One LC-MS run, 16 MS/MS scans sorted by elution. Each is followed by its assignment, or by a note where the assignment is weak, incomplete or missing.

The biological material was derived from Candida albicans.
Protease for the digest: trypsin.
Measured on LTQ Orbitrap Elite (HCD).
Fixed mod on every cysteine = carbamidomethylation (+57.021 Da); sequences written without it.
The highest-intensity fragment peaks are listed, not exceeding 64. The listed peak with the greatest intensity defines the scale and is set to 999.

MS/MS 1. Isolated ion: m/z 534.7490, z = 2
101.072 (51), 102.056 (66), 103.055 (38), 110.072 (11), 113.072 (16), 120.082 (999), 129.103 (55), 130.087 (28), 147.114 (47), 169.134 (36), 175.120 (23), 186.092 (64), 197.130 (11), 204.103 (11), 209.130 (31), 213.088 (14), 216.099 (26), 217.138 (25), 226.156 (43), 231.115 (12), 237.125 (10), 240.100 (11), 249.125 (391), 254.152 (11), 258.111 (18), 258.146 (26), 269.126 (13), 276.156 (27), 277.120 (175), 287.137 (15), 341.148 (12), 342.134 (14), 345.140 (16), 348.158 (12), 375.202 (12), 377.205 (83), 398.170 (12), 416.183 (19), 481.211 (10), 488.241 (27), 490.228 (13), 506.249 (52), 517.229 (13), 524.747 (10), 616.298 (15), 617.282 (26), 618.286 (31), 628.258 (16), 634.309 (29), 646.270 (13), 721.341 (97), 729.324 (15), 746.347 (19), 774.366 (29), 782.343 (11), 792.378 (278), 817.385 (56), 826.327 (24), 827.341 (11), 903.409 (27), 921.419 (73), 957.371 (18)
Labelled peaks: y1 +K (147.114), y2 +E (276.156), y3 +T (377.205), y4 +E (506.249), y5 +Q (634.309), y6 +S (721.341), y7 +A (792.378), y8 +E (921.419), b2 +FE (277.120), b3 +A (348.158), y1-H2O (129.103), y1-NH3 (130.087), y2-H2O (258.146), y4-H2O (488.241), y5-H2O (616.298), y5-NH3 (617.282), y7-H2O (774.366), y8-H2O (903.409), a2 (249.125), int. SQ (216.099), int. QE-H2O (240.100), int. QE (258.111), int. ASQ-H2O (269.126), int. ASQ (287.137), int. SQE (345.140), int. EASQ (416.183), Imm-Q (101.072), Imm-E (102.056), Imm-F (120.082)
Rank 1: FEASQETEK (99%)
Source protein: Large ribosomal subunit protein uL29 (RPL35, A0A1D8PK30) | Protein positions: 95-103

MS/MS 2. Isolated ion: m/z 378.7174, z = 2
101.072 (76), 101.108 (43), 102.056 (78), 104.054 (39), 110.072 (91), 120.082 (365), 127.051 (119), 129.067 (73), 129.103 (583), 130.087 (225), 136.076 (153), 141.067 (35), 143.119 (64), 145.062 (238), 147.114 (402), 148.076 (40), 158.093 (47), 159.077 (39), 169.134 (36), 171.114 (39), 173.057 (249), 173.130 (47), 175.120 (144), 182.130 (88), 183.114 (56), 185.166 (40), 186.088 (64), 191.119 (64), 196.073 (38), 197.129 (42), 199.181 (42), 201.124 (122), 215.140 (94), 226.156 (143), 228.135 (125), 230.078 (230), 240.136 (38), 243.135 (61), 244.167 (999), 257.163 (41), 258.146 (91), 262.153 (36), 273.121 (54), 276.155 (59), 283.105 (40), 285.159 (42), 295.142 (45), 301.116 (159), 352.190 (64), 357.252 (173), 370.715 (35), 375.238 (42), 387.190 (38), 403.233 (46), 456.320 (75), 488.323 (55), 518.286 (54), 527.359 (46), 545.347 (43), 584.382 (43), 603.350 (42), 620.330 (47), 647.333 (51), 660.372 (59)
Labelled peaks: y1 +K (147.114), y2 +P (244.167), y3 +I (357.252), y4 +V (456.320), y5 +A (527.359), y6 +G (584.382), b2 +DG (173.057), b3 +G (230.078), b4 +A (301.116), y1-H2O (129.103), y1-NH3 (130.087), y2-H2O (226.156), b4-H2O (283.105), a2 (145.062), a4 (273.121), int. GA-CO (101.072), int. GA (129.067), int. AV-CO (143.119), int. AV (171.114), int. GGA (186.088), int. GAV (228.135), int. GGAV (285.159), Imm-K (101.108)
Rank 1: DGGAVIPK (99%)
Source protein: S-adenosylmethionine synthase (SAM2, A0A1D8PF68) | Protein positions: 181-188

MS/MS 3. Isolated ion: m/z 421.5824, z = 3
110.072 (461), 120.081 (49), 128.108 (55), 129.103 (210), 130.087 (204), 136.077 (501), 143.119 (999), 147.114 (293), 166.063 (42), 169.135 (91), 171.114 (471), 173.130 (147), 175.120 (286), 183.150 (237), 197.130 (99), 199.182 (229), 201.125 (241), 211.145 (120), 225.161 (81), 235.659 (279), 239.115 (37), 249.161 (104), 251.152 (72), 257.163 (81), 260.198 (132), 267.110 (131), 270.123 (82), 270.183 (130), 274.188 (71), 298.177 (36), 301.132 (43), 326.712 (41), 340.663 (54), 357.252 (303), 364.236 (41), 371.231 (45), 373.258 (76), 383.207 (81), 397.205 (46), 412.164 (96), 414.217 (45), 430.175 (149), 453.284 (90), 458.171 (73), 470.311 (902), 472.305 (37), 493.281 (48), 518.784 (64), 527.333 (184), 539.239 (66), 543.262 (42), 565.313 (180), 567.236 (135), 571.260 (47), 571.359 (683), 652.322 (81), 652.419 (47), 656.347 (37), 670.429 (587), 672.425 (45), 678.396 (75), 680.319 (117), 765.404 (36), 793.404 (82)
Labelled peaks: y1 +K (147.114), y2 +L (260.198), y3 +P (357.252), y8++ (518.784), b3 +LIH (364.236), b4 +E (493.281), b5 +Y (656.347), b6 +H (793.404), b6++ (397.205), y1-H2O (129.103), y1-NH3 (130.087), a2 (199.182), a6 (765.404), int. HEY-H2O (412.164), int. YHI (414.217), int. HEY (430.175), int. IHEY (543.262), int. HEYH (567.236), Imm-H (110.072), Imm-Y (136.077)
Rank 1: LIHEYHIPLK (99%)
Source protein: Glycerol-3-phosphate dehydrogenase (GUT2, A0A1D8PMP1) | Protein positions: 495-504

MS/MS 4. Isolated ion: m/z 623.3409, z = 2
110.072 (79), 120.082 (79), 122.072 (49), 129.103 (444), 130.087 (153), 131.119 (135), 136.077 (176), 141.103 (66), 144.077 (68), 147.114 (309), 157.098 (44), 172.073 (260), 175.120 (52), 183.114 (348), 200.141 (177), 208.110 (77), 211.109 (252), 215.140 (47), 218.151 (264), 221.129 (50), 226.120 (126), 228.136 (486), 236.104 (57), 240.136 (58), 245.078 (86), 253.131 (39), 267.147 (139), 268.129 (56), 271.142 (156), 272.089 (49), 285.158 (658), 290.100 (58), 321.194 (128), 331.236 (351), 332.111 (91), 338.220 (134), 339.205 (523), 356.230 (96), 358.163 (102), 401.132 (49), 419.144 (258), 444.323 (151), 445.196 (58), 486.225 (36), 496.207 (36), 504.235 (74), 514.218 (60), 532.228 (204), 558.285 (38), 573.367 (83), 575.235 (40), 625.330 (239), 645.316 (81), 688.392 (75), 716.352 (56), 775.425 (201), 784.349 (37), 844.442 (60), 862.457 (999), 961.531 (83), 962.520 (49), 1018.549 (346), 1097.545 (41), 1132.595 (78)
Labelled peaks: y1 +K (147.114), y2 +A (218.151), y3 +L (331.236), y4 +I (444.323), y5 +E (573.367), y6 +D (688.392), y7 +S (775.425), y8 +S (862.457), y9 +V (961.531), y10 +G (1018.549), y11 +N (1132.595), b2 +LN (228.136), b3 +G (285.158), y1-H2O (129.103), y1-NH3 (130.087), y8-H2O (844.442), b2-NH3 (211.109), b3-H2O (267.147), b3-NH3 (268.129), b8-H2O (784.349), a2 (200.141), int. NG-CO (144.077), int. GV (157.098), int. NG (172.073), int. DE (245.078), int. NGV (271.142), int. SSD-H2O (272.089), int. SSD (290.100), int. SDE (332.111), int. DEI (358.163), int. SSDE (419.144), int. SDEI (445.196)
Rank 1: LNGVSSDEILAK (99%)
Source protein: Glycine cleavage system P protein (GCV2, A0A1D8PE97) | Protein positions: 429-440

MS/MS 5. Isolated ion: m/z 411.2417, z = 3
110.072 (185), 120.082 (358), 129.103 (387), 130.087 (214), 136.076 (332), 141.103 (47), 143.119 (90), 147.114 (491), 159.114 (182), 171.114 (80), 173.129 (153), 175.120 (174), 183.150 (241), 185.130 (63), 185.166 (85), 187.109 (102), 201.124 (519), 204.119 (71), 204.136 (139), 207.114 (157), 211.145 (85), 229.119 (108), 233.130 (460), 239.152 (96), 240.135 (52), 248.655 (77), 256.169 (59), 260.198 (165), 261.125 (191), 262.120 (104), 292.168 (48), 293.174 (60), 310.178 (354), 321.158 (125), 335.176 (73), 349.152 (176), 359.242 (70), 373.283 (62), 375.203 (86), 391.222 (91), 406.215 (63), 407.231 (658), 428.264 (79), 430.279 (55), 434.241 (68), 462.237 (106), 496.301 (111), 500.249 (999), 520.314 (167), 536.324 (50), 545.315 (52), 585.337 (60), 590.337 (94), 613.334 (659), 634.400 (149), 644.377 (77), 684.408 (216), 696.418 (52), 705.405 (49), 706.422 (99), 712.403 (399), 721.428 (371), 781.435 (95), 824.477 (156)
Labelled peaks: y1 +K (147.114), y2 +Y (310.178), y3 +P (407.231), y3++ (204.119), y4 +I (520.314), b4 (500.249), b5 +L (613.334), b6 +V (712.403), y1-H2O (129.103), y1-NH3 (130.087), y2-H2O (292.168), b2-NH3 (239.152), b2-NH3++ (120.082), a5 (585.337), a6 (684.408), Imm-Y (136.076)
Rank 1: VREDLVIPYK (99%)
Source protein: Uncharacterized protein (CAALFM_C601210WA, A0A1D8PPK2) | Protein positions: 5-14

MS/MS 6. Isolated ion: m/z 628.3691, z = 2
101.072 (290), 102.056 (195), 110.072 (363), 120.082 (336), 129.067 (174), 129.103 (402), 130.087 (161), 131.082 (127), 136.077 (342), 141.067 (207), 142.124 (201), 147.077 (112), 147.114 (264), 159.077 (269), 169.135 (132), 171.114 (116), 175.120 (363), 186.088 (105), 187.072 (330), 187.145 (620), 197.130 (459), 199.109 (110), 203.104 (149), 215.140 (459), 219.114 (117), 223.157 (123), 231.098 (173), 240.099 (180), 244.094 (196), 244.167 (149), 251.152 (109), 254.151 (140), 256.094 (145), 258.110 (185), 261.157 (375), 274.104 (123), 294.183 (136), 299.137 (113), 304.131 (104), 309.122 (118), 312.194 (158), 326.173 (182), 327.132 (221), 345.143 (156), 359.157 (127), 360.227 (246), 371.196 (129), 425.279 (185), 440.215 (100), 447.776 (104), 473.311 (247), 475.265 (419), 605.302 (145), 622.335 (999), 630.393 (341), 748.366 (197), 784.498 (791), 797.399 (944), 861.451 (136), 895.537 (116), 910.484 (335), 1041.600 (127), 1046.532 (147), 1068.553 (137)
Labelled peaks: y1 +K (147.114), y3 +GG (261.157), y4 +V (360.227), y5 +L (473.311), y8 +PTI (784.498), y10 +EQ (1041.600), b2 +IT (215.140), y1-H2O (129.103), y1-NH3 (130.087), y9-NH3 (895.537), y9-H2O++ (447.776), b2-H2O (197.130), b3-H2O (326.173), a2 (187.145), int. PTI-H2O (294.183), int. PTI (312.194), int. TEQ (359.157), int. PTIL (425.279), Imm-Q (101.072), Imm-E (102.056)
Rank 1: ITEQPTILVGGK (99%)
Source protein: RSC chromatin remodeling complex ATPase subunit (STH1, A0A1D8PJG4) | Protein positions: 489-500

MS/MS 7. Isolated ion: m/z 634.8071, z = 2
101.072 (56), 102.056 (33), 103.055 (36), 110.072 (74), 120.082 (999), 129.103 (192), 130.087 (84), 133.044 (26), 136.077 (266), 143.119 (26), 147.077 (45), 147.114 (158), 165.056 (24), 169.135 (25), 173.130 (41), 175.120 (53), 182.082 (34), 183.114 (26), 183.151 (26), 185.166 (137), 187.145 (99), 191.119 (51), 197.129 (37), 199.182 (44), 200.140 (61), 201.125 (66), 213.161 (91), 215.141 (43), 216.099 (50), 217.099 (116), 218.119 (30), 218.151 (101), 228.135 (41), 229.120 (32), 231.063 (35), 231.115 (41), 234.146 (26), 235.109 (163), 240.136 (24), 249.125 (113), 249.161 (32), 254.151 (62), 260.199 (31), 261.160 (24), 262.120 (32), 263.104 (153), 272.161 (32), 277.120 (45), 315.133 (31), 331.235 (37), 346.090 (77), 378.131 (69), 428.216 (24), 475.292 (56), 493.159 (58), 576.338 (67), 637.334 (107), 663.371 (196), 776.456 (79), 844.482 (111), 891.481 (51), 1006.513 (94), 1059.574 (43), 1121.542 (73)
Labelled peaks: y1 +K (147.114), y2 +A (218.151), y3 +I (331.235), y5 +GS (475.292), y6 +T (576.338), y7 +S (663.371), y8 +L (776.456), y9 +D (891.481), y10 +D (1006.513), y11 +D (1121.542), b2 +FD (263.104), b3 +D (378.131), b4 +D (493.159), y1-H2O (129.103), y1-NH3 (130.087), y2-H2O (200.140), y2-NH3 (201.125), a2 (235.109), int. DL (229.120), int. DD (231.063), int. SIA-H2O (254.151), int. SIA (272.161), int. DDD (346.090), Imm-F (120.082)
Rank 1: FDDDLSTGSIAK (99%)
Source protein: Aminopeptidase 2 (APE2, Q59KZ1) | Protein positions: 147-158

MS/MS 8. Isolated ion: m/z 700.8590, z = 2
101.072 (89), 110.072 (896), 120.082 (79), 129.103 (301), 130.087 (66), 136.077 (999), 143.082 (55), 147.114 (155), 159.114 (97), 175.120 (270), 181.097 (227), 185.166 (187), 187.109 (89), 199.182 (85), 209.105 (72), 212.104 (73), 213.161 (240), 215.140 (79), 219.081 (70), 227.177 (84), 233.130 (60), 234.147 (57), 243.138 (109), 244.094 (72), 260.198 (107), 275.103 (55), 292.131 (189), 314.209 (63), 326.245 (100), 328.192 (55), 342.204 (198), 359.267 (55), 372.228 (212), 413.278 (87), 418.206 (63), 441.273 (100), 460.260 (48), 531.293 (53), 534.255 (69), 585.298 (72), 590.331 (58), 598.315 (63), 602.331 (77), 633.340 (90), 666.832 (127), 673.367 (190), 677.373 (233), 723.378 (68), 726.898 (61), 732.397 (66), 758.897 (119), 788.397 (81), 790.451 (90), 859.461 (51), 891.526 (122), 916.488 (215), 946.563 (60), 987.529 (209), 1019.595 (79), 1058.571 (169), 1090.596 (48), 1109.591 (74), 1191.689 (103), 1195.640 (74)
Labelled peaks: y1 +K (147.114), y2 +S (234.147), y5 +NDA (534.255), y7 +VV (732.397), y10 +YTL (1109.591), b2 +YQ (292.131), y1-H2O (129.103), y1-NH3 (130.087), b2-NH3 (275.103), int. TLV (314.209), int. TLVV (413.278), Imm-Q (101.072), Imm-Y (136.077)
Rank 1: YQYTLVVNDASK (90%)
Source protein: Large ribosomal subunit protein eL38 (RPL38, A0A1D8PG16) | Protein positions: 50-61

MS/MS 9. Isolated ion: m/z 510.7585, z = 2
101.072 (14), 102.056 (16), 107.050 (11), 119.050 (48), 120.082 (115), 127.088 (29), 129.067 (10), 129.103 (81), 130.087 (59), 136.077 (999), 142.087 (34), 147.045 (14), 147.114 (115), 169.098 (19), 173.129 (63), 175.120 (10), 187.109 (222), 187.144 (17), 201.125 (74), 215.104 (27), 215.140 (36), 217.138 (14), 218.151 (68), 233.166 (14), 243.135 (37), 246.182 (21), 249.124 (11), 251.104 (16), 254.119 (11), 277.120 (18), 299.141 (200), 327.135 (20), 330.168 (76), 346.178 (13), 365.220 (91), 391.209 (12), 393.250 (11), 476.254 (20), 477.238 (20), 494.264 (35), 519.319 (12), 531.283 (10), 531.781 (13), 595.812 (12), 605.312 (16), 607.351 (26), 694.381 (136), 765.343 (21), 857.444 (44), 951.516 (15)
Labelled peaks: y1 +K (147.114), y2 +A (218.151), y3 +F (365.220), y4 +E (494.264), y5 +L (607.351), y6 +S (694.381), y7 +Y (857.444), b2 +YY (327.135), y1-H2O (129.103), y1-NH3 (130.087), y2-NH3 (201.125), y4-H2O (476.254), y4-NH3 (477.238), a2 (299.141), int. LE-CO (215.140), int. LE (243.135), int. EF-CO (249.124), int. YS (251.104), int. EF (277.120), int. SLE (330.168), Imm-E (102.056), Imm-F (120.082), Imm-Y (136.077)
Rank 1: YYSLEFAK (99%)
Source protein: Peroxisomal hydratase-dehydrogenase-epimerase (FOX2, A0A1D8PJ13) | Protein positions: 23-30

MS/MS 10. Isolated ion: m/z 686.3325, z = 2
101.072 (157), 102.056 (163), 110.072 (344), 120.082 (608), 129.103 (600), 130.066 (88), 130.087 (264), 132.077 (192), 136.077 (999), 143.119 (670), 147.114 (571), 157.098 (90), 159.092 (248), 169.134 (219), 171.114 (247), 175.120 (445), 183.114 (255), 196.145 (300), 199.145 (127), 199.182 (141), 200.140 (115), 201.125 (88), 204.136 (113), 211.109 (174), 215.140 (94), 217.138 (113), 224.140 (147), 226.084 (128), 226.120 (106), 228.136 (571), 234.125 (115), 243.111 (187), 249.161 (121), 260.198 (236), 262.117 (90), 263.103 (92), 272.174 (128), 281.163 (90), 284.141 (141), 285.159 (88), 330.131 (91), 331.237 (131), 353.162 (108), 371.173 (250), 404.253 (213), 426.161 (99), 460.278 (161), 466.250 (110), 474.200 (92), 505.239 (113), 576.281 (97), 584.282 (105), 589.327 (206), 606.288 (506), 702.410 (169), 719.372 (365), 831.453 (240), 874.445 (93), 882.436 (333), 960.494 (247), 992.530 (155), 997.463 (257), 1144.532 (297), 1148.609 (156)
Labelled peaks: y1 +R (175.120), y4 +SNE (505.239), y5 +T (606.288), y6 +I (719.372), y7 +Y (882.436), y8 +D (997.463), y9 +F (1144.532), b2 +LN (228.136), b2-NH3 (211.109), a2 (200.140), Imm-E (102.056), Imm-F (120.082), Imm-Y (136.077)
Rank 1: LNFDYITSNER (99%)
Source protein: Acylglycerol lipase (CAALFM_C109980CA, A0A1D8PEQ8) | Protein positions: 186-196
Likely also present: GLNQEEIEEALK, charge 2, m/z 686.86; its peaks: y1 (147.114), b2 (171.114), y2 (260.198), b3 (285.159), y3 (331.237), y4 (460.278), y6 (702.410), y7 (831.453), y8 (960.494)

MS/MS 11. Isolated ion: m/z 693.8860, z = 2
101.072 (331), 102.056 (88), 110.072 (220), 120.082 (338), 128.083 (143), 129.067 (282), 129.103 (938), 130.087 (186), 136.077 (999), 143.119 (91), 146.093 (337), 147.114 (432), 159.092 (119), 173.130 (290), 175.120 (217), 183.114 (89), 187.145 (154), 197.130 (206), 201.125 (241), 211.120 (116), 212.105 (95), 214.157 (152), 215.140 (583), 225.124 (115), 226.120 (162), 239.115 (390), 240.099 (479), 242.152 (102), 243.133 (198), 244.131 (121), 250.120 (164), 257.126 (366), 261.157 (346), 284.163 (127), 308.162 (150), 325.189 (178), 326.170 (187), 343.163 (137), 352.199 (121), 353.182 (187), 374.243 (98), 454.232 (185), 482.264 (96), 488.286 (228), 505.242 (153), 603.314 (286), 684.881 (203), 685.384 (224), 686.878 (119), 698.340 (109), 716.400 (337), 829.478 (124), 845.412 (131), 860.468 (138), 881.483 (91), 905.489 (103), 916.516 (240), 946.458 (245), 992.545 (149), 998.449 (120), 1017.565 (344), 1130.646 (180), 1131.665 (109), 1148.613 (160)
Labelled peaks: y1 +K (147.114), y2 +N (261.157), y3 +L (374.243), y4 +N (488.286), y5 +D (603.314), y6 +I (716.400), y7 +I (829.478), y8 +S (916.516), y9 +T (1017.565), y10 +I (1130.646), b2 +QQ (257.126), y1-H2O (129.103), y1-NH3 (130.087), y2-NH3 (244.131), b2-H2O (239.115), b2-NH3 (240.099), b3-H2O (352.199), b3-NH3 (353.182), b4-NH3 (454.232), b8-H2O (881.483), a1 (101.072), precursor-H2O++ (684.881), int. IDN (343.163), precursor-H2O++ isotope (685.384)
Rank 1: QQITSIIDNLNK (99%)
Source protein: Triosephosphate isomerase (TPI1, Q9P940) | Protein positions: 18-29
Likely also present: ELTVTFTDAYTK, charge 2, m/z 694.86; its peaks: b2 (243.133), y4 (482.264), y6 (698.340), y7 (845.412), y8 (946.458)

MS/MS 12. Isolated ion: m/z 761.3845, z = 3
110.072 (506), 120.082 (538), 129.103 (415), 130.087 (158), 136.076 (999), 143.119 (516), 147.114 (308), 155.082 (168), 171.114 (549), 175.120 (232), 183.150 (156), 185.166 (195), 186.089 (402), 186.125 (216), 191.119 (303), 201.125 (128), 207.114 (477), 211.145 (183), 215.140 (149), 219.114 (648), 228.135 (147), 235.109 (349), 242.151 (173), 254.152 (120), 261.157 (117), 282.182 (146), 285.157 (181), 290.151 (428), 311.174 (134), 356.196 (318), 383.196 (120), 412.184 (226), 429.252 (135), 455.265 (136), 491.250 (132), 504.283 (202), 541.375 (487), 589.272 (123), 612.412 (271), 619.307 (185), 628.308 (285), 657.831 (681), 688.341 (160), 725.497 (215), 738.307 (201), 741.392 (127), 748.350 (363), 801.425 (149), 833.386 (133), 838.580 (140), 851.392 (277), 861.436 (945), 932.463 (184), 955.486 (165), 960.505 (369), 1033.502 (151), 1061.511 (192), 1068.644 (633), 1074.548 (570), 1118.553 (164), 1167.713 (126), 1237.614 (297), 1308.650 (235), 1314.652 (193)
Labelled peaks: y1 +K (147.114), y2 +N (261.157), y4 +TE (491.250), y5 +H (628.308), y6 +I (741.392), y8 +DV (955.486), y9 +Y (1118.553), b6 (738.307), b7 +I (851.392), y1-H2O (129.103), y1-NH3 (130.087), b7-H2O (833.386), b9-H2O (1033.502), a2 (215.140), Imm-H (110.072), Imm-Y (136.076)
Rank 1: ELDHENIVTLYDVIHTENK (99%)

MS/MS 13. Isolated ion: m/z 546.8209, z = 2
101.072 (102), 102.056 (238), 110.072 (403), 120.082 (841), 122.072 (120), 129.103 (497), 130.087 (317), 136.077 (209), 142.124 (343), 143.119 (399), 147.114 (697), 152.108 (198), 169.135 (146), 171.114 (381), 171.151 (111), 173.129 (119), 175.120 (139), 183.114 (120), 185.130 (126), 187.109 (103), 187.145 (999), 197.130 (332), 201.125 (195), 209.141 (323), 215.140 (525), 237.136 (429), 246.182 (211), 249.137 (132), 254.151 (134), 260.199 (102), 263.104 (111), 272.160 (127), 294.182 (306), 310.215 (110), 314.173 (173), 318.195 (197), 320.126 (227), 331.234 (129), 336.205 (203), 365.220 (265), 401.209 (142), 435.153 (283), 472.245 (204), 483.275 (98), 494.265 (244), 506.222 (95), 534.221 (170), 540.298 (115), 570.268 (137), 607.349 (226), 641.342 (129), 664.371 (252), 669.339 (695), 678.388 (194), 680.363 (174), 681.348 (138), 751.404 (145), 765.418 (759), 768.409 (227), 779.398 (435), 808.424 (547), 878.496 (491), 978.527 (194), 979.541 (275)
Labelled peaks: y1 +K (147.114), y2 +F (294.182), y3 +A (365.220), y4 +E (494.265), y5 +I (607.349), y6 +A (678.388), y7 +S (765.418), y8 +I (878.496), b2 +LT (215.140), y1-H2O (129.103), y1-NH3 (130.087), b2-H2O (197.130), b3-H2O (310.215), a2 (187.145), int. ISA-H2O (254.151), int. ISA (272.160), int. AIE (314.173), Imm-E (102.056), Imm-F (120.082)
Rank 1: LTISAIEAFK (99%)
Source protein: ATP synthase subunit delta, mitochondrial (ATP16, A0A1D8PUD2) | Protein positions: 106-115
Likely also present: LGLGASFDALK, charge 2, m/z 546.31; its peaks: b2 (171.114), y2 (260.199), y3 (331.234), y6 (680.363), y7 (751.404), y8 (808.424), y10 (978.527)

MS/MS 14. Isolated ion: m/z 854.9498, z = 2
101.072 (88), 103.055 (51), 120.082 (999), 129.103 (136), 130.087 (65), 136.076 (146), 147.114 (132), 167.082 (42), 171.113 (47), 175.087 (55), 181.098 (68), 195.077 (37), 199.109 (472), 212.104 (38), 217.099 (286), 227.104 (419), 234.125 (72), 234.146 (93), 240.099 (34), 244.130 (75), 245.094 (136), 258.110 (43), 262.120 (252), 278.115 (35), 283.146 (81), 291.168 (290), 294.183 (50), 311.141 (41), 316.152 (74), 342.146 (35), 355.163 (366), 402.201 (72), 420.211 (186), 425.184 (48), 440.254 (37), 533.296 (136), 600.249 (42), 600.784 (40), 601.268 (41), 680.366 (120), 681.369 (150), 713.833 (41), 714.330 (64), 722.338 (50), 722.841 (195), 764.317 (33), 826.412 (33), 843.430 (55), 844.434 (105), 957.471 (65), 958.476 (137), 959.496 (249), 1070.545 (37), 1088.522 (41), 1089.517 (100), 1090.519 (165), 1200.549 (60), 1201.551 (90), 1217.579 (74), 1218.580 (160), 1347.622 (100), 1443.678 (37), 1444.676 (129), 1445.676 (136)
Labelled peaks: y1 +K (147.114), y2 +S (234.146), y3 +G (291.168), b2 +YF (311.141), y1-H2O (129.103), y1-NH3 (130.087), y10-NH3 (1070.545), a2 (283.146), int. PTIQ (440.254), Imm-Q (101.072), Imm-F (120.082), Imm-Y (136.076)
Rank 1: YFPTIQPTILEDGSK (70%); else YFPTIQPTILDEGSK (20%)
Two adjacent residues could be the other way round.

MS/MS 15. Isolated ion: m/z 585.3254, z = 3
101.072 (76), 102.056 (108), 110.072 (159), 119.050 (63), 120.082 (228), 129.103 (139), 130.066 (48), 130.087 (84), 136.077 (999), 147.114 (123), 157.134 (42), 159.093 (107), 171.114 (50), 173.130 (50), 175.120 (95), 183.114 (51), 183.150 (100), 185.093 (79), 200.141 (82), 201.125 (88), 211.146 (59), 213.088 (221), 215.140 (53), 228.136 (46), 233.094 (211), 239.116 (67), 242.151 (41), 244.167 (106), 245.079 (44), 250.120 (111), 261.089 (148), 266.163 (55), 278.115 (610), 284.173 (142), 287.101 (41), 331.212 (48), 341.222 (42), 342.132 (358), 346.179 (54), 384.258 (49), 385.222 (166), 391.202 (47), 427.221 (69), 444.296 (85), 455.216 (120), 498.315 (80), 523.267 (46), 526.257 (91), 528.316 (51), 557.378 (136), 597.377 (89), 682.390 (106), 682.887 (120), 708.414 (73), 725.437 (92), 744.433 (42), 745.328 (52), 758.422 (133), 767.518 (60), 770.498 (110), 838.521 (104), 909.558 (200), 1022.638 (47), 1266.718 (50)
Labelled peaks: y1 +K (147.114), y2 +H (284.173), y3 +T (385.222), y5 +VI (597.377), y6 +Q (725.437), y7 +L (838.521), y8 +A (909.558), y9 +I (1022.638), y11 +DE (1266.718), y12++ +P (682.390), b2 +YN (278.115), b3 +I (391.202), y1-H2O (129.103), y1-NH3 (130.087), y2-H2O (266.163), y6-NH3 (708.414), b2-NH3 (261.089), a2 (250.120), int. IP-CO (183.150), int. PD-CO (185.093), int. NI-CO (200.141), int. IP (211.146), int. PD (213.088), int. IT (215.140), int. NI (228.136), int. TH (239.116), int. LQ (242.151), int. DE (245.079), int. LQV (341.222), int. PDE (342.132), int. IPDE (455.216), int. PDEIA (526.257), Imm-Q (101.072), Imm-E (102.056), Imm-H (110.072), Imm-Y (136.077), y12++ isotope (682.887)
Rank 1: YNIPDEIALQVITHK (99%)
Source protein: Mitochondrial 54S ribosomal protein YmL15 (CAALFM_C112610WA, Q59M32) | Protein positions: 69-83

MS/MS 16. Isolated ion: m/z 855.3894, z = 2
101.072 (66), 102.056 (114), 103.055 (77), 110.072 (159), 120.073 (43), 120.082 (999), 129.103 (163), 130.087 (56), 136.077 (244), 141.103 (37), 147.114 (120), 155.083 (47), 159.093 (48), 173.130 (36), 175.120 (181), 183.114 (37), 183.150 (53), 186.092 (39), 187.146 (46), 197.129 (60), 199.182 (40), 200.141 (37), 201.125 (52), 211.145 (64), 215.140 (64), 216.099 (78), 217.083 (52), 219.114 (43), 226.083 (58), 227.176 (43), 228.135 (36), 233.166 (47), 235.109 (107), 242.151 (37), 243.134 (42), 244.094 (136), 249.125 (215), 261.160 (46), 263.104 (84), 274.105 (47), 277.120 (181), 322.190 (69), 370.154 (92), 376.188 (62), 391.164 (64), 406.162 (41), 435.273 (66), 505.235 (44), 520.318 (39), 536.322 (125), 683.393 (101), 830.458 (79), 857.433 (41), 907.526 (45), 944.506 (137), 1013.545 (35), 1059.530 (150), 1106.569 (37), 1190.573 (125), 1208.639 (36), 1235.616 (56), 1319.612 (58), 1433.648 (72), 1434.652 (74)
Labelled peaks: y1 +R (175.120), y2 +F (322.190), y3 +L (435.273), y4 +T (536.322), y5 +F (683.393), y6 +F (830.458), y7 +N (944.506), y8 +D (1059.530), y9 +M (1190.573), y10 +E (1319.612), y11 +N (1433.648), b2 +FE (277.120), b3 +N (391.164), a2 (249.125), int. TL-CO (187.146), int. TL-H2O (197.129), int. TL (215.140), int. EN-CO (216.099), int. EN-H2O (226.083), int. LF-CO (233.166), int. EN (244.094), int. LF (261.160), Imm-E (102.056), Imm-F (120.082), y11 isotope (1434.652)
Rank 1: FENEMDNFFTLFR (99%)
Source protein: UTP--glucose-1-phosphate uridylyltransferase (UGP1, Q59KI0) | Protein positions: 49-61